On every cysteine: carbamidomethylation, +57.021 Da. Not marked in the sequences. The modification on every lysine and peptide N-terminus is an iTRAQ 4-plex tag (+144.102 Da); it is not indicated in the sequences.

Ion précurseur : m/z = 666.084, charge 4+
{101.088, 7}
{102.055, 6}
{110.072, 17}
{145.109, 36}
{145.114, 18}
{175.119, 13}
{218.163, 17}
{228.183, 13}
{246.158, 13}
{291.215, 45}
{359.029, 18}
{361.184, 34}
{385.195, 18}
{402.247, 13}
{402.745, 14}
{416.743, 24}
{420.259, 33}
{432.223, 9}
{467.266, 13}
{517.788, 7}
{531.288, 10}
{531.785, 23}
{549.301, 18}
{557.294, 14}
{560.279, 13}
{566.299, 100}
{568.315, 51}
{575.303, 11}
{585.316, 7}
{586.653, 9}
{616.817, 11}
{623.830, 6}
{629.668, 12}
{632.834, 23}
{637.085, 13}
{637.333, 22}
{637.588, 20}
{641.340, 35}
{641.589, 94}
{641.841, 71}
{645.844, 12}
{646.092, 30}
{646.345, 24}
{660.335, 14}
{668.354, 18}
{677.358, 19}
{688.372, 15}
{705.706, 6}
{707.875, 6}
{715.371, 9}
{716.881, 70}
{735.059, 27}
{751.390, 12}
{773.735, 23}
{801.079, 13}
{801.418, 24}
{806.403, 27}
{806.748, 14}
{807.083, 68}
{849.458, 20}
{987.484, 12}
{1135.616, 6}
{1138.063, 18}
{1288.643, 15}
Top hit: TDAQKTES[+79.9663]PAEGKEQEEK [very high, 99%]
PTMs: phosphorylation on S8
Formula: C97[13C]12H182N27[15N]4O43P
Calculated monoisotopic mass: 2660.3029 Da
Matched intensity: 58%
Assigned peaks:
{101.088, 7} "unknown"
{102.055, 6} "immonium E"
{110.072, 17} "unknown"
{145.109, 36} "tag ion"
{145.114, 18} "unknown"
{175.119, 13} "unknown"
{218.163, 17} "a1"
{228.183, 13} "unknown"
{246.158, 13} "b1"
{291.215, 45} "y1"
{359.029, 18} "unknown"
{361.184, 34} "b2"
{385.195, 18} "unknown"
{402.247, 13} "y2-H2O"
{402.745, 14} "unknown"
{416.743, 24} "b5++"
{420.259, 33} "y2"
{432.223, 9} "b3"
{467.266, 13} "b6++"
{517.788, 7} "unknown"
{531.288, 10} "y3-H2O"
{531.785, 23} "b7++"
{549.301, 18} "y3"
{557.294, 14} "unknown"
{560.279, 13} "b4"
{566.299, 100} "b8-H3PO4++"
{568.315, 51} "y7++"
{575.303, 11} "unknown"
{585.316, 7} "unknown"
{586.653, 9} "unknown"
{616.817, 11} "unknown"
{623.830, 6} "y8-H2O++"
{629.668, 12} "unknown"
{632.834, 23} "y8++"
{637.085, 13} "unknown"
{637.333, 22} "unknown"
{637.588, 20} "unknown"
{641.340, 35} "unknown"
{641.589, 94} "p-H3PO4++++"
{641.841, 71} "p-H3PO4++++ M+1"
{645.844, 12} "unknown"
{646.092, 30} "unknown"
{646.345, 24} "unknown"
{660.335, 14} "y4-NH3"
{668.354, 18} "y9++"
{677.358, 19} "y4"
{688.372, 15} "unknown"
{705.706, 6} "unknown"
{707.875, 6} "y10-H2O++"
{715.371, 9} "unknown"
{716.881, 70} "y10++"
{735.059, 27} "unknown"
{751.390, 12} "y11-H3PO4++"
{773.735, 23} "unknown"
{801.079, 13} "unknown"
{801.418, 24} "unknown"
{806.403, 27} "y5"
{806.748, 14} "unknown"
{807.083, 68} "unknown"
{849.458, 20} "unknown"
{987.484, 12} "unknown"
{1135.616, 6} "y7"
{1138.063, 18} "unknown"
{1288.643, 15} "unknown"

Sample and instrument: The sample comes from Mus musculus. The study asks how type I interferon (IFN-α) changes protein phosphorylation in the brain. Primary mouse microglia and astrocytes were treated with IFN-α for 0, 5, 15 and 30 min, and cerebella of transgenic GIFN39 mice with brain-targeted IFN-α production were compared with wild-type mice. Conditions were multiplexed with isobaric labels, and peptides were split into phospho-enriched and non-phosphorylated populations with HILIC fractionation. Conditions of this sample: material: primary astrocytes; extract: singly phosphorylated peptides; fraction: 2. Peptides were produced with trypsin as the protease. The spectra were recorded on Q Exactive.